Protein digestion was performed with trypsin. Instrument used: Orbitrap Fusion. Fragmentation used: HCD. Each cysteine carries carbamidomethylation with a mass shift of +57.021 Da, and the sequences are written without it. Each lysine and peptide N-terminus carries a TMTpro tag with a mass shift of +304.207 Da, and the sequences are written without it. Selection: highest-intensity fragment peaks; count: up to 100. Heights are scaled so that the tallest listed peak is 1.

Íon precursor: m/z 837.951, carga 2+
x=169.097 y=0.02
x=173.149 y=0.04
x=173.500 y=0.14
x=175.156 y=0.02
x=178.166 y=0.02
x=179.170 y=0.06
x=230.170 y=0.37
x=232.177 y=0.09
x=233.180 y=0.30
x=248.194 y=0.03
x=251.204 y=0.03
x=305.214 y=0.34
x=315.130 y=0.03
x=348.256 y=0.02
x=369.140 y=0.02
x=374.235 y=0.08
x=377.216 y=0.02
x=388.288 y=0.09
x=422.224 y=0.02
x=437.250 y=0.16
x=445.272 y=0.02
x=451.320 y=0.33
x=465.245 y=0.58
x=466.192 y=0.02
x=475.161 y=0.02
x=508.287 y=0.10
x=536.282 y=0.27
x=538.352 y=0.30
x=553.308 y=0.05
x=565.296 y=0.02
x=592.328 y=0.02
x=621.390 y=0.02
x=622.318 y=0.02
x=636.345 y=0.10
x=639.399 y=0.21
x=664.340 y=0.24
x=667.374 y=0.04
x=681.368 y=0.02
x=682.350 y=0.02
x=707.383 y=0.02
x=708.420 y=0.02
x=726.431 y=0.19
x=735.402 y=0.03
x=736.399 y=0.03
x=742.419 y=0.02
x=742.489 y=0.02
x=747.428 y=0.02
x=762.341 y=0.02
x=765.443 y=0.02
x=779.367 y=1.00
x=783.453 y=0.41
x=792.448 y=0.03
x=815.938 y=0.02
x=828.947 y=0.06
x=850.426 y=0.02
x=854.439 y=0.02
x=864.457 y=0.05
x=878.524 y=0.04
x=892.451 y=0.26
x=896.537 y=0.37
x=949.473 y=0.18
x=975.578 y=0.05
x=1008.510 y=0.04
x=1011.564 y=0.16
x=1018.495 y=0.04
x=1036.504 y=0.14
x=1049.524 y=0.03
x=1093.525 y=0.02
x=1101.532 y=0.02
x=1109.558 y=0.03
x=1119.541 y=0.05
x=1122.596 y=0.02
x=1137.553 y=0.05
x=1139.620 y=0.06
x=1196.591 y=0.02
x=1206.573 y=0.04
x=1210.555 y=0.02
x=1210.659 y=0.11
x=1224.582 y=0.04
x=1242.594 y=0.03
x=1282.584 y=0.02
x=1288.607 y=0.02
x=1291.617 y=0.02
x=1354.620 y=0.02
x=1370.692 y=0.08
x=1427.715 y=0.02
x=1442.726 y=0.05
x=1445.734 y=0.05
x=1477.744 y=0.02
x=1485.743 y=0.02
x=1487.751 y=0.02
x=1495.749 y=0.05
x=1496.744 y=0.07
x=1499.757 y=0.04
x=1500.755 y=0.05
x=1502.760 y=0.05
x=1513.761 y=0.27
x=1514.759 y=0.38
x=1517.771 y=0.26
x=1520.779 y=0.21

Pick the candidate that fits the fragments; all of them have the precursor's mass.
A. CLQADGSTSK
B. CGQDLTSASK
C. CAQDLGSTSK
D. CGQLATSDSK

Answer: C
Matched b and y ion counts: 12 for A, 6 for B, 18 for C and 6 for D.

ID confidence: very high, 99%
Peak annotations: [(451.320, "y1+"), (538.352, "y2+"), (639.399, "y3+"), (726.431, "y4+"), (783.453, "y5+"), (896.537, "y6+"), (1011.564, "y7+"), (1139.620, "y8+"), (1210.659, "y9+"), (465.245, "b1+"), (536.282, "b2+"), (664.340, "b3+"), (779.367, "b4+"), (892.451, "b5+"), (949.473, "b6+"), (1036.504, "b7+"), (1137.553, "b8+"), (1224.582, "b9+"), (621.390, "y3-H2O+"), (708.420, "y4-H2O+"), (765.443, "y5-H2O+"), (878.524, "y6-H2O+"), (1122.596, "y8-NH3+"), (762.341, "b4-NH3+"), (1018.495, "b7-H2O+"), (1119.541, "b8-H2O+"), (1206.573, "b9-H2O+"), (437.250, "a1+"), (508.287, "a2+"), (636.345, "a3+"), (864.457, "a5+"), (1008.510, "a7+"), (1109.558, "a8+"), (1196.591, "a9+"), (828.947, "parent-H2O++"), (315.130, "internal AQD"), (305.214, "tag ion")]